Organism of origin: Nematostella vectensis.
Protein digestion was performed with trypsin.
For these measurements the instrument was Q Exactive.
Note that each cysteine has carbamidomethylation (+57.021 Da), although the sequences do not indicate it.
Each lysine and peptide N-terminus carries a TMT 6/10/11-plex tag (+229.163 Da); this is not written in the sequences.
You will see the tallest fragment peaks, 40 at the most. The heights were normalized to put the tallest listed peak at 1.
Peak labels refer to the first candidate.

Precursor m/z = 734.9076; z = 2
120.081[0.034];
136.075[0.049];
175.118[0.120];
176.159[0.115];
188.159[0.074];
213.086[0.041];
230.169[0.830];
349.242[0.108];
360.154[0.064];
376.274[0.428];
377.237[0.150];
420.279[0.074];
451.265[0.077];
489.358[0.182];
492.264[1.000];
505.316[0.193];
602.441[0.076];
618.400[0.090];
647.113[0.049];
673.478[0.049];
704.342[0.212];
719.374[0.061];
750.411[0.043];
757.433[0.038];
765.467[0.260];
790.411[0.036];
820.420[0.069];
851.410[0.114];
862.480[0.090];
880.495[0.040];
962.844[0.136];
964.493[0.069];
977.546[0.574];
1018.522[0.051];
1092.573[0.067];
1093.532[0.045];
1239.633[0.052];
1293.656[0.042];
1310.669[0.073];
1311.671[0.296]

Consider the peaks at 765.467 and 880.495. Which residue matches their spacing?
The residue mass of aspartate (D) is 115.027, which matches the gap of 115.028.

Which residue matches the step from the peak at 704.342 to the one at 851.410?
The match is phenylalanine (F): gap 147.068, residue mass 147.068.

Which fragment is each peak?
376.274 (y(1)), 505.316 (y(2)), 618.400 (y(3)), 765.467 (y(4)), 880.495 (y(5)), 977.546 (y(6)), 1092.573 (y(7)), 377.237 (b(1)), 492.264 (b(2)), 704.342 (b(4)), 851.410 (b(5)), 964.493 (b(6)), 1093.532 (b(7)), 862.480 (y(5)-H2O), 349.242 (a(1)), 213.086 (internal-DP), 360.154 (internal-PDF), 120.081 (immonium F), 230.169 (cleaved tag)

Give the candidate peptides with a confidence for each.
1) FDPDFIEK (99%)

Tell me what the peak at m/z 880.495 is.
Ion: y(5). m/z: 880.495. Corresponds to the last 5 residues (DFIEK), charge 1+.